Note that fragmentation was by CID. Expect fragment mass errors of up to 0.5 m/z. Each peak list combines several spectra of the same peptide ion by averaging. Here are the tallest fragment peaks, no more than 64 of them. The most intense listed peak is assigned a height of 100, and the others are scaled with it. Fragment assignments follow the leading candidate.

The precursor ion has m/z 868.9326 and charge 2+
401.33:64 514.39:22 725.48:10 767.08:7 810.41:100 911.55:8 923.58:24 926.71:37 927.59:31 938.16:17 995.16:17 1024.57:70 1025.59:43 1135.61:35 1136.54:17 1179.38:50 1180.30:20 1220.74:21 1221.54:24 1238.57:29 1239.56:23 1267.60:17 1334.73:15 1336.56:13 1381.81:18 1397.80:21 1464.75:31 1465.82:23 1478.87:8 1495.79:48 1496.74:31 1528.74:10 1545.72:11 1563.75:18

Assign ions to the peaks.
ion	m/z
y3	401.33
y4	514.39
y6	810.41
y7	923.58
y8-H3PO4	926.71
y8	1024.57
y8 13C	1025.59
b11-H3PO4	1238.57
b11-H3PO4 13C	1239.56
y10	1267.60
b11	1336.56
y11	1381.81
y12-H3PO4	1397.80
b13-H3PO4	1464.75
b13-H3PO4 13C	1465.82
y12-NH3	1478.87
y12	1495.79
y12 13C	1496.74
b13-NH3	1545.72

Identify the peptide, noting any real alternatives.
IQNNNETLS[Phospho]EILIR (prob. 99%)

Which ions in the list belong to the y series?
y3, y4, y6, y7, y8, y10, y11 and y12.

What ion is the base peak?
The annotation at m/z 810.41 is y6, which stands for the last 6 residues (SEILIR), charge 1+.